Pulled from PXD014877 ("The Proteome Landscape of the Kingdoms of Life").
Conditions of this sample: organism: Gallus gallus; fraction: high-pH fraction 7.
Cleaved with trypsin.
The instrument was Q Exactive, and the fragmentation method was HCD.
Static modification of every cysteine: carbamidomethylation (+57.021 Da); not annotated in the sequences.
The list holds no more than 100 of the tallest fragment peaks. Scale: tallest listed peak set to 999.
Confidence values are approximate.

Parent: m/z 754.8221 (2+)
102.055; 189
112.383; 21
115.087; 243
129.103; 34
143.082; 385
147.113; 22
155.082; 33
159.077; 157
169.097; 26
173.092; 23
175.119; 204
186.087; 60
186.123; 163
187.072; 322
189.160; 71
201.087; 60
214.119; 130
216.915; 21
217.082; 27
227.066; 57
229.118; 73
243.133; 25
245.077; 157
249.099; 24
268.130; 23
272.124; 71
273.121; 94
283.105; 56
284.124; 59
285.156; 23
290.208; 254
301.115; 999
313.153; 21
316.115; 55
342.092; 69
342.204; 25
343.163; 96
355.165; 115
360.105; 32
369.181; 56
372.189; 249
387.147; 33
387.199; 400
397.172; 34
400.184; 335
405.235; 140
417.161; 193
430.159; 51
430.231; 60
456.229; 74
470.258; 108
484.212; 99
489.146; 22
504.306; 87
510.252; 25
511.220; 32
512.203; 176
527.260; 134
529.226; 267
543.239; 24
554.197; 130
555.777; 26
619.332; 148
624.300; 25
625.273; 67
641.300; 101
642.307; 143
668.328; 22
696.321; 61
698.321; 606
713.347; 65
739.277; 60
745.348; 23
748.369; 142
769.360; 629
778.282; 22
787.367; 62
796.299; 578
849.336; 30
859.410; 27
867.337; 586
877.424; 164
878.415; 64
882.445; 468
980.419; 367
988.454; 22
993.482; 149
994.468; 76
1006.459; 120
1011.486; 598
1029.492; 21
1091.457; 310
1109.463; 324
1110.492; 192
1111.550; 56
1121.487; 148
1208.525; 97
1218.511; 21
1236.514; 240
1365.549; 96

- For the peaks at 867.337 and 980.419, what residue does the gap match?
  The residue matching the gap of 113.082 is leucine or isoleucine (L/I), residue mass 113.084.

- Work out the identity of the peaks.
  102.055 -> imm(E), 159.077 -> a2, 175.119 -> y1, 186.087 -> int(AN), 186.123 -> int(NV-28), 187.072 -> b2, 214.119 -> int(NV), 229.118 -> int(VE), 243.133 -> int(EL), 273.121 -> a3, 283.105 -> b3-18, 285.156 -> int(ANV), 301.115 -> b3, 342.204 -> int(VEL), 343.163 -> int(NVE), 372.189 -> a4, 387.199 -> y3, 400.184 -> b4, 511.220 -> b5-18, 512.203 -> b5-17, 527.260 -> y5-98, 529.226 -> b5, 554.197 -> y4, 555.777 -> y11-98^2, 624.300 -> b6-18, 641.300 -> y6-98, 642.307 -> b6, 696.321 -> b7-17, 698.321 -> y7-98, 713.347 -> b7, 739.277 -> y6, 769.360 -> y8-98, 778.282 -> y7-18, 796.299 -> y7, 867.337 -> y8, 882.445 -> y9-98, 980.419 -> y9, 1011.486 -> y10-98, 1091.457 -> y10-18, 1109.463 -> y10, 1208.525 -> y11

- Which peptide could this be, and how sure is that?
  DANVELAGNAS[Phospho]PDR (99%)

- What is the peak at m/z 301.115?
  Assignment for m/z 301.115: b3, i.e. the first 3 residues (DAN), charge 1+.